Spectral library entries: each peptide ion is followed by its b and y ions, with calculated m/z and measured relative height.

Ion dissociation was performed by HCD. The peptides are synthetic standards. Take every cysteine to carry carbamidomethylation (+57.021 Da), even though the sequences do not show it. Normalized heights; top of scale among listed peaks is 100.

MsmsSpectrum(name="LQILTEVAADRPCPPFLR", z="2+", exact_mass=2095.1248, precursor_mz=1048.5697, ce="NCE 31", ions=[(242.150, 100, "b2"), (175.119, 98, "y1"), (886.460, 76, "y7"), (1042.562, 67, "y8"), (355.234, 60, "b3"), (699.869, 52, "y12(2+)"), (629.377, 31, "y5"), (1922.020, 21, "b17"), (1054.578, 19, "b10"), (1210.679, 19, "b11"), (468.318, 17, "b4"), (698.408, 17, "b6"), (1467.762, 17, "b13"), (871.456, 14, "y15(2+)"), (288.203, 12, "y2"), (797.477, 10, "b7"), (927.998, 10, "y16(2+)"), (579.298, 7, "y9(2+)"), (868.514, 7, "b8")])

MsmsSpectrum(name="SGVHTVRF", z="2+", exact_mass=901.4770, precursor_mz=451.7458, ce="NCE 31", ions=[(522.303, 100, "y4"), (659.362, 83, "y5"), (330.185, 78, "y5(2+)"), (421.256, 17, "y3"), (408.230, 14, "y7(2+)"), (369.206, 13, "b7(2+)"), (381.188, 13, "b4"), (166.086, 12, "y1"), (322.187, 11, "y2"), (758.431, 7, "y6"), (145.061, 6, "b2"), (379.719, 6, "y6(2+)")])

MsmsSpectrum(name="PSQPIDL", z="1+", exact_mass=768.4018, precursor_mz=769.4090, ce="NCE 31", ions=[(457.266, 100, "y4"), (313.151, 50, "b3"), (523.287, 16, "b5"), (638.314, 16, "b6"), (410.203, 15, "b4"), (247.129, 10, "y2"), (360.213, 9, "y3"), (185.092, 7, "b2"), (585.324, 5, "y5")])

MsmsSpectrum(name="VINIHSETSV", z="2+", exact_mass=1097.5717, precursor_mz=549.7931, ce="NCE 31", ions=[(886.427, 100, "y8"), (205.118, 79, "y2"), (213.160, 79, "b2"), (118.086, 54, "y1"), (327.203, 51, "b3"), (894.468, 36, "b8"), (999.511, 30, "y9"), (793.420, 27, "b7"), (659.299, 25, "y6"), (772.384, 19, "y7"), (577.346, 18, "b5"), (981.500, 13, "b9")])